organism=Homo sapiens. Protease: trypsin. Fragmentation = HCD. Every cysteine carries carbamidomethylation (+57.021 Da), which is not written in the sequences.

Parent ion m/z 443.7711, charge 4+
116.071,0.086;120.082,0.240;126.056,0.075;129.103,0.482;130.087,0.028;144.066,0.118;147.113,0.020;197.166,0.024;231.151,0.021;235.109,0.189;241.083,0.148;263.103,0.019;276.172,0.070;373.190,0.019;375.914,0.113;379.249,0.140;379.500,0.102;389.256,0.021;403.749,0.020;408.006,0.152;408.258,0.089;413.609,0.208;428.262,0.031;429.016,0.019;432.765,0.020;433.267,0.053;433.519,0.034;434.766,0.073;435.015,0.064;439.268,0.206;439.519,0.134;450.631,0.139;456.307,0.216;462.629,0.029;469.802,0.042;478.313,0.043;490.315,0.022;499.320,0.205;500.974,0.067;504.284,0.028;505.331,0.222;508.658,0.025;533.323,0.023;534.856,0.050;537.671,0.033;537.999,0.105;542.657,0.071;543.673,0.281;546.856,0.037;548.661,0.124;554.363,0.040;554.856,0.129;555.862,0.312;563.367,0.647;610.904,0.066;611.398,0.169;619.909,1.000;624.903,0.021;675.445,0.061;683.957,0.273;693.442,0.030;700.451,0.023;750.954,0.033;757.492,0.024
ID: [+42.0106]-TDFKLGIVRLGRVAGK (firm)
PTMs: acetylation on the N-terminus | Formula: C80H138N24O21 | Calculated mass: 1771.0468 Da | Protein match: Zinc finger MYND domain-containing protein 19 (ZMYND19, Q96E35) | Organism: Homo sapiens | Observed mass: 1771.055 Da | Stretches of unproven order: V8-R9, L10-G15
Matched peaks:
116.07 → a1
120.08 → imm(F)
129.10 → y1-H2O
130.09 → y1-NH3
144.07 → b1
147.11 → y1
235.11 → internal-DF-CO
241.08 → b2-H2O
263.10 → internal-DF
276.17 → internal-FK
375.91 → y11+++
379.25 → y14++++
379.50 → y14++++ isotope
389.26 → internal-FKL
408.01 → y15++++
408.26 → y15++++ isotope
413.61 → y12+++
439.27 → p-H2O++++
439.52 → p-NH3++++
456.31 → y13+++
469.80 → y9-NH3++
478.31 → y9++
504.28 → internal-DFKL
505.33 → y14+++
534.86 → y10++
542.66 → b15+++
543.67 → y15+++
554.86 → y11-NH3++
563.37 → y11++
611.40 → y12-NH3++
619.91 → y12++
675.45 → y13-NH3++
683.96 → y13++
700.45 → y7
757.49 → y14++